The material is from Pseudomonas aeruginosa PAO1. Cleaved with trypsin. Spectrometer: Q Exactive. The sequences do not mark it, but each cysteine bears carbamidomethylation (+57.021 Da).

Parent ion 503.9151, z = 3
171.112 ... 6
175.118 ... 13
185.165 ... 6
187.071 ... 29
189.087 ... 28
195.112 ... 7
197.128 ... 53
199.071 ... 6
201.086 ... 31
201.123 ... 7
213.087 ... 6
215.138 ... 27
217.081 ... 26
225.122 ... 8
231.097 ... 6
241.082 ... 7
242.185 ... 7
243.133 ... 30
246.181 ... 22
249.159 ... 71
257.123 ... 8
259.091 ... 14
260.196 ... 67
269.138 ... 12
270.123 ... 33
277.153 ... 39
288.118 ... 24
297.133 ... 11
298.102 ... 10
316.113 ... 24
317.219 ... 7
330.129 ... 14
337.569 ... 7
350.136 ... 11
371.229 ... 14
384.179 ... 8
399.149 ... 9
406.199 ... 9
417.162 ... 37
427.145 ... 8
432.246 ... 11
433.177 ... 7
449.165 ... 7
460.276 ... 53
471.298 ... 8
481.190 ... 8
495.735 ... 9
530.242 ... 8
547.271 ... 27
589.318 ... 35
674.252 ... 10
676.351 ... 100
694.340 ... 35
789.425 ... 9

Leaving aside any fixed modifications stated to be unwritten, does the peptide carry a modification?
Negative.

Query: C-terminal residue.
K, that is, lysine.

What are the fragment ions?
260.196 = y2 +IK | 460.276 = y4 +AE | 589.318 = y5 +E | 676.351 = y6 +S | 277.153 = b2 +YL | 406.199 = b3 +E | 242.185 = y2-H2O | 371.229 = y3-H2O | 249.159 = a2 | 288.118 = internal SEA | 298.102 = internal EEG-H2O | 316.113 = internal EEG | 330.129 = internal EAE | 417.162 = internal SEAE

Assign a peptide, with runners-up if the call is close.
YLEEGELSEAEIK (99%)

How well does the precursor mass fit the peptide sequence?
Error -0.8 ppm vs. calculated m/z 503.9155.

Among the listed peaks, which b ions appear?
b2 and b3.

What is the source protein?
Elongation factor G 1 (fusA, Q9HWD2), residues 237 to 249.

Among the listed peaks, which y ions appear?
y2, y4, y5 and y6.